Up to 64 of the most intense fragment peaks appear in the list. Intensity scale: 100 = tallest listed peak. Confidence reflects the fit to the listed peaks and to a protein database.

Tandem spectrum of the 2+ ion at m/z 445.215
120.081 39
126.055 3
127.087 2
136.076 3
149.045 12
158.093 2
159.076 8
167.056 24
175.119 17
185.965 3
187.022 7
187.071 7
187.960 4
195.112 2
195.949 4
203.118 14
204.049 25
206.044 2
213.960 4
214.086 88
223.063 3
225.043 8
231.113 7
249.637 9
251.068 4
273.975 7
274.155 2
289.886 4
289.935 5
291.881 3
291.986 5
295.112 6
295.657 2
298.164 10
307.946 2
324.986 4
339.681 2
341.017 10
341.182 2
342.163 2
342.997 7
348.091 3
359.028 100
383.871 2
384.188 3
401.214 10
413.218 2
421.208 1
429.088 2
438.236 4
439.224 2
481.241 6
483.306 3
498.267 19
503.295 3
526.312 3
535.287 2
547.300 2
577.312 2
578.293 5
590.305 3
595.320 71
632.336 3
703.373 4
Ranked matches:
- FM(+15.99)PPPER (confidence 0.98)
PTMs: oxidation on M2 | Elemental formula: C40H60N10O11S | Theoretical neutral mass: 888.4164 Da | Explained intensity: 33% | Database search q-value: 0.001 | Source protein: Glucosidase (GCM10007049_19030, A0A918PXR5) | Position in protein: 386-392 | Precursor neutral mass: 888.415 Da | Order not fixed by the main ion series: F1-M2, P5-E6
Annotated peaks: 120.081 = Imm-F | 158.093 = y1-NH3 | 175.119 = y1 | 231.113 = b2-CH4SO | 249.637 = y4²⁺ | 295.112 = b2 | 298.164 = y5²⁺ | 384.188 = y3-NH3 | 401.214 = y3 | 413.218 = prec-CH4SO²⁺ | 421.208 = internal-PPPE | 481.241 = y4-NH3 | 498.267 = y4 | 577.312 = y5-H2O | 578.293 = y5-NH3 | 595.320 = y5

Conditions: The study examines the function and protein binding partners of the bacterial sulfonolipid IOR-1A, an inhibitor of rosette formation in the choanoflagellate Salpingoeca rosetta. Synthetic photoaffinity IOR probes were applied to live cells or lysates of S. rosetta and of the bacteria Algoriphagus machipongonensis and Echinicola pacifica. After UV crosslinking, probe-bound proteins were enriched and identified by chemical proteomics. Protein cleavage by trypsin.